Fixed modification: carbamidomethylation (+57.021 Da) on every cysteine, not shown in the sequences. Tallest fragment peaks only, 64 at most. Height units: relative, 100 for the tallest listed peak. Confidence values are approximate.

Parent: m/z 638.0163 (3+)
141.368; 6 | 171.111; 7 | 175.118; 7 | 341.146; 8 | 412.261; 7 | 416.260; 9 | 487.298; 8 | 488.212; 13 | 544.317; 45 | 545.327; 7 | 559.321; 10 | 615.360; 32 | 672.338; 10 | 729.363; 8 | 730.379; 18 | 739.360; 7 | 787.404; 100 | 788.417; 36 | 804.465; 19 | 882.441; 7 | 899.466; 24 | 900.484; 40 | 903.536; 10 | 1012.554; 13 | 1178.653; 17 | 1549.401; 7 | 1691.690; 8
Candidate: VALQFPDQLLGDAGAVAAR
Reliability: 0.99
Modified residues: none
Formula: C85H138N24O26
Mass error: +3.0 ppm
Intensity explained: 71%
Bonds covered: 11 of 18
Protein: 2-(3-amino-3-carboxypropyl)histidine synthase subunit 2 (Dph2, Q568Y2)
Residues: 50-68
Order not fixed by the main ion series: V1-A2, L3-F5, P6-Q8, V16-A18
Ions assigned: 171.111 is b2 | 175.118 is y1 | 341.146 is internal-PDQ | 416.260 is y4 | 487.298 is y5 | 488.212 is internal-QFPD | 544.317 is y6 | 559.321 is b5 | 615.360 is y7 | 730.379 is y8 | 787.404 is y9 | 882.441 is b8-17 | 899.466 is b8 | 900.484 is y10 | 1012.554 is b9

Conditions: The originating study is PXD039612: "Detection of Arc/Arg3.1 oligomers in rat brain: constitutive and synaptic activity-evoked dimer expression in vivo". The analysed material came from Rattus norvegicus. Proteolytic enzyme: trypsin. Which instrument and fragmentation? Orbitrap Exploris 480 and HCD.